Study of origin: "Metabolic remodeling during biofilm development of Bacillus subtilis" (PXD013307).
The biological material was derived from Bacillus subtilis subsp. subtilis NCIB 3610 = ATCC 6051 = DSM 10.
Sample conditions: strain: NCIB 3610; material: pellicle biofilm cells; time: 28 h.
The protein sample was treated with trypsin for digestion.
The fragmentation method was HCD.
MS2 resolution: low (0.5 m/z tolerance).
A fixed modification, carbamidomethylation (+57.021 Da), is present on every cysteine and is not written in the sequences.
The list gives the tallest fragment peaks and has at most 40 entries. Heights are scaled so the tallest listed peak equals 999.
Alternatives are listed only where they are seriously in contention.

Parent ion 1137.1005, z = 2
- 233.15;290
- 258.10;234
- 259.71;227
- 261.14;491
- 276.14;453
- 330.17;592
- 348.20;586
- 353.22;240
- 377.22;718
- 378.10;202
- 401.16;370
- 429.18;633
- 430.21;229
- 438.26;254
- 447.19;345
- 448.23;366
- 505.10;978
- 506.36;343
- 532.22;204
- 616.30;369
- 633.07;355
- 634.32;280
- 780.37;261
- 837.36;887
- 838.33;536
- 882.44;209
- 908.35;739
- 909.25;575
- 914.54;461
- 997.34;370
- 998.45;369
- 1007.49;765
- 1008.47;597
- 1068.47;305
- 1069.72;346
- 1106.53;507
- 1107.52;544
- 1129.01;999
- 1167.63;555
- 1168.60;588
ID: LFSVLANHDAVVVAGFQGATEK 99%
Modifications: none
Mass error: +0.6 ppm
Matched intensity: 64%
Organism: Bacillus subtilis
Observed mass: 2272.186 Da
Order not fixed by the main ion series: L1-F2, L5-H8, F16-Q17, E21-K22
Peak labels: 233.15 (a2); 258.10 (y2-H2O); 261.14 (b2); 276.14 (y2); 330.17 (b3-H2O); 348.20 (b3); 377.22 (y3); 378.10 (y3 iso1); 429.18 (b4-H2O); 447.19 (b4); 448.23 (y4); 505.10 (y5); 532.22 (a5); 780.37 (y7); 837.36 (y8); 838.33 (y8 iso1); 882.44 (b8); 908.35 (y9); 997.34 (b9); 1007.49 (y10); 1008.47 (y10 iso1); 1068.47 (b10); 1106.53 (y11); 1167.63 (b11)